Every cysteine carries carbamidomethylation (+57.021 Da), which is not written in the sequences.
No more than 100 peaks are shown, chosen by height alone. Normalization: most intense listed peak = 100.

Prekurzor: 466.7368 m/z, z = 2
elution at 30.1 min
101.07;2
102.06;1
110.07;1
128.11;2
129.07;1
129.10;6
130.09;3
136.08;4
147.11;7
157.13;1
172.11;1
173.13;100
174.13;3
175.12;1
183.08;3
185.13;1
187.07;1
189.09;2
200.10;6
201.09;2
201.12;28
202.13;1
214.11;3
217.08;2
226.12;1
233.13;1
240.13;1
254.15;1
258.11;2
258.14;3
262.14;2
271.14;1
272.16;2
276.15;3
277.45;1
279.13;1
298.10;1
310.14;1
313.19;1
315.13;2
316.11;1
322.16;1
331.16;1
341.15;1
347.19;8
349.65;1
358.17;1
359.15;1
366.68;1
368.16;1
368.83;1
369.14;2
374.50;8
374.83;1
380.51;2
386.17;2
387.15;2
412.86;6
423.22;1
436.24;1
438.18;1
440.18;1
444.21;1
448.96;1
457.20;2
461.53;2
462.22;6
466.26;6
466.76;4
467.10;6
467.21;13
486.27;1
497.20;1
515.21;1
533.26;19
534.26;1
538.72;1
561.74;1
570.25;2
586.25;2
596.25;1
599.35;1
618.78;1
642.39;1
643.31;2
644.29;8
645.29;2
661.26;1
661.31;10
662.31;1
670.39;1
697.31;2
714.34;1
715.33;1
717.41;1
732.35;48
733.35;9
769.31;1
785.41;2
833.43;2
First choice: SLAQADAEK
Estimated probability: 99%
Chemical formula: C38H65N11O16
Theoretical neutral mass: 931.4611 Da
Precursor mass error: -2.2 ppm
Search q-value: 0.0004
Source protein: Plectin (Plec, Q9QXS1)
Explained peaks:
101.07,imm(Q)
102.06,imm(E)
129.10,y1-H2O+
130.09,y1-NH3+
147.11,y1+
157.13,int LA-CO
172.11,int AQ-CO
173.13,a2+
174.13,a2+ M+1
183.08,int AE-H2O
185.13,int LA
187.07,int AD
200.10,int AQ
201.09,int AE
201.12,b2+
202.13,b2+ M+1
254.15,b3-H2O+
258.11,int ADA
258.14,y2-H2O+
271.14,int AQA
272.16,b3+
276.15,y2+
298.10,int DAE-H2O
313.19,int LAQ
315.13,int QAD
316.11,int DAE
322.16,y6-H2O++
331.16,y6++
347.19,y3+
358.17,y7-NH3++
366.68,y7++
386.17,int AQAD
387.15,int ADAE
423.22,y8++
444.21,y4-H2O+
462.22,y4+
533.26,y5+
534.26,y5+ M+1
643.31,y6-H2O+
644.29,y6-NH3+
645.29,y6-NH3+ M+1
661.31,y6+
662.31,y6+ M+1
714.34,y7-H2O+
715.33,y7-NH3+
732.35,y7+
733.35,y7+ M+1

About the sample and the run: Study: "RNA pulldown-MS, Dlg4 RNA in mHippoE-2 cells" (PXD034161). In terms of species, the sample is from Mus musculus. Biotinylated synthetic RNA baits (A or m6A) on streptavidin-agarose incubated with mHippoE-2 cell lysate, washed at least five times, eluted with free biotin; LC-MS/MS on Q Exactive HF. Experimental condition: strain: mHippoE-2; material: hippocampal cell line lysate; extract: RNA pulldown, streptavidin-agarose, biotin elution. The digesting enzyme was trypsin. The instrument in this experiment was Q Exactive HF.